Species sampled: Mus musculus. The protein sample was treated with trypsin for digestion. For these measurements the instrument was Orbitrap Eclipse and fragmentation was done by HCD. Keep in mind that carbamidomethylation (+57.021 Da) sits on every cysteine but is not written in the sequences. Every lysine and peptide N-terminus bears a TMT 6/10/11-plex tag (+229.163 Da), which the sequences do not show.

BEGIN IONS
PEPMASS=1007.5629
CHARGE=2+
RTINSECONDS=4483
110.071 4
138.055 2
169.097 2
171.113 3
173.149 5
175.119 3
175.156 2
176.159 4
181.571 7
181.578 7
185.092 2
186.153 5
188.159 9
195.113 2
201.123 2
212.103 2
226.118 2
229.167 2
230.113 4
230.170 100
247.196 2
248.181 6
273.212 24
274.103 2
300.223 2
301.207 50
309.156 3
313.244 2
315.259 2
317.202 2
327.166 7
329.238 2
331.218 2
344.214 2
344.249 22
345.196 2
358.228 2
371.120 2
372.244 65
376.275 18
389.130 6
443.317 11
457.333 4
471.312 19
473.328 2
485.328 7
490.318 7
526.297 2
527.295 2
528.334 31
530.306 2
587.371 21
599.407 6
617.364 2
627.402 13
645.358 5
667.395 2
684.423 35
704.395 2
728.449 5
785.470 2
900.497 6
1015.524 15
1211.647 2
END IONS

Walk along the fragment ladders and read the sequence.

The precursor is at m/z 1007.5629, its charge is 2+, and its neutral mass is 2013.111 Da.

The y ions, taken from the C-terminus, build up from water plus a proton (19.018):
y1 376.275: +357.257 = K(+229.16)
y2 490.318: +114.043 = N
y3 587.371: +97.053 = P
y4 684.423: +97.052 = P
MH+ - last y ion: 1329.70 = a gap, left open

Series: b; read from: N-terminus; start: a proton (1.007):
b1 301.207: +300.200 = A with the terminal +229.16
b2 372.244: +71.037 = A
b3 471.312: +99.068 = V
b4 528.334: +57.022 = G
b5 627.402: +99.068 = V
b6 728.449: +101.047 = T
b7 785.470: +57.021 = G
b8 900.497: +115.027 = maybe D
b9 1015.524: +115.027 = D

Given the precursor mass, the b ion at 1015.524 and the y ion at 684.423 break bonds that are 315.18 apart: a gap, left open

What the steps support is AAVGVTG{115.027}D{315.18}PPNK; they leave the rest open.

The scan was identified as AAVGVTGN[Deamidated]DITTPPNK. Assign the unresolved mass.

The gap of 115.027 is N[Deamidated], calculated 115.027.
The gap of 315.18 is ITT, calculated 315.179.
The peptide's calculated mass is 2013.115 Da.

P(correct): 0.85
Fragment matches: internal-AV = 171.113, internal-PP = 195.113, internal-VT = 201.123, internal-PN = 212.103, tag ion = 230.170, a1 = 273.212, internal-TGN[Deamidated] = 274.103, b1 = 301.207, internal-PPN = 309.156, a2 = 344.249, b2 = 372.244, y1 = 376.275, internal-TGN[Deamidated]D = 389.130, a3 = 443.317, b3 = 471.312, y2 = 490.318, b4 = 528.334, y3 = 587.371, a5 = 599.407, b5 = 627.402, y4-NH3 = 667.395, y4 = 684.423, b6 = 728.449, b7 = 785.470, b8 = 900.497, b9 = 1015.524, b11-H2O = 1211.647